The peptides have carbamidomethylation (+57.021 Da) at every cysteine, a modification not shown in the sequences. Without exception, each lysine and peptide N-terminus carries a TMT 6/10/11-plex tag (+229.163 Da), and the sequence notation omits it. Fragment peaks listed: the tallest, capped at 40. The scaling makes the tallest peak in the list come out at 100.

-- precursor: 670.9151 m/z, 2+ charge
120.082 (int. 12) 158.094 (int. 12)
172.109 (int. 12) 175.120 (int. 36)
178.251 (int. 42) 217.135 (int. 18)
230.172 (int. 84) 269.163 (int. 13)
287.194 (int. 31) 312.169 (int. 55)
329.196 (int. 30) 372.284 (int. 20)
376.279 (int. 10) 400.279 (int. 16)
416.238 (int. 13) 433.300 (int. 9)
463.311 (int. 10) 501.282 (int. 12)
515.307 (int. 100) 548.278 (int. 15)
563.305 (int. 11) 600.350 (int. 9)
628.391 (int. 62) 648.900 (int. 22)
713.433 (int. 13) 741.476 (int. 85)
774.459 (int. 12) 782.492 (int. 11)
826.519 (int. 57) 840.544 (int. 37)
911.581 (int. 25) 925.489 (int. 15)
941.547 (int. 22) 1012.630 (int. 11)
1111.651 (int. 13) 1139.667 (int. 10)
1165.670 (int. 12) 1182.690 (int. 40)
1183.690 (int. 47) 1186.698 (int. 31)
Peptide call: GIDILVATPGR
P(correct): 99%
Modified residues: only the fixed ones | Calculated monoisotopic mass: 1339.8026 Da | Precursor error: +9.7 ppm | Explained intensity: 65% | Bonds covered: 9 of 10 | Measured neutral mass: 1339.816 Da
Ion assignments:
158.094  y1-NH3
175.120  y1
230.172  tag ion
287.194  b1
312.169  y3-NH3
329.196  y3
372.284  a2
400.279  b2
501.282  y5
515.307  b3
600.350  y6
628.391  b4
713.433  y7
741.476  b5
826.519  y8
840.544  b6
911.581  b7
941.547  y9
1012.630  b8

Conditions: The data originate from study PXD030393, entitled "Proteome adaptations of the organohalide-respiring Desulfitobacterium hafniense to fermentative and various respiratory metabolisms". The analysed material came from Desulfitobacterium hafniense DCB-2. Conditions of this sample: strain: DCB-2; material: cells; extract: OFF-Gel peptide fraction; fraction: 06. Digest: trypsin. Instrument: Orbitrap Fusion Lumos, HCD.